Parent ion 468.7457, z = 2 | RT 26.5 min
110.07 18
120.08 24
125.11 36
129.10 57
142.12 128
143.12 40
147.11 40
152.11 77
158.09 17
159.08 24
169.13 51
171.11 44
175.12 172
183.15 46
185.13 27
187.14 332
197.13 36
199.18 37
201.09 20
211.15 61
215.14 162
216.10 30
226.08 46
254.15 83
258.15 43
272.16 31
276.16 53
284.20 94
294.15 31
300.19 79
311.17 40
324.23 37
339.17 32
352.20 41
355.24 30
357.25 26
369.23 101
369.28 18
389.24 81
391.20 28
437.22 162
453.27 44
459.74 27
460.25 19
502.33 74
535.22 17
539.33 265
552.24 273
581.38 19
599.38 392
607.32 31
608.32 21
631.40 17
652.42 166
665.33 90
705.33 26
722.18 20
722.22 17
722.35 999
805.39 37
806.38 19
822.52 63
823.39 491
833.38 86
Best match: LTGLDFDR 99%
Formula: C41H65N11O14; Theoretical neutral mass: 935.4712 Da; Precursor mass error: +6.0 ppm; Share of listed intensity explained: 54%; Bonds covered: 6 of 7; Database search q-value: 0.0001; Protein match: Carbamoyl phosphate synthase large chain (carB, A0A1M6J1Q2); Residues: 500-507; Neutral mass: 935.477 Da
Peaks accounted for:
- 175.12: y1
- 437.22: y3
- 552.24: y4
- 665.33: y5
- 722.35: y6
- 823.39: y7
- 215.14: b2
- 272.16: b3
- 158.09: y1-NH3
- 535.22: y4-NH3
- 705.33: y6-NH3
- 805.39: y7-H2O
- 197.13: b2-H2O
- 254.15: b3-H2O
- 187.14: a2
- 459.74: precursor-H2O++
- 143.12: internal GL-CO
- 159.08: internal TG
- 171.11: internal GL
- 120.08: Imm-F

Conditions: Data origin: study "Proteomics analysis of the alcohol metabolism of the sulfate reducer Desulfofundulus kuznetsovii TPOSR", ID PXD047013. The sample was prepared from Desulfofundulus sp. TPOSR. Conditions of this sample: strain: TPOSR (DSM 110707); genome: GCF_011393055.1; material: cells; treatment: lactate (20 mM) as electron donor; time: mid-exponential phase. Enzymatic digestion was performed using trypsin. Instrument and fragmentation method: Orbitrap Exploris 480, HCD.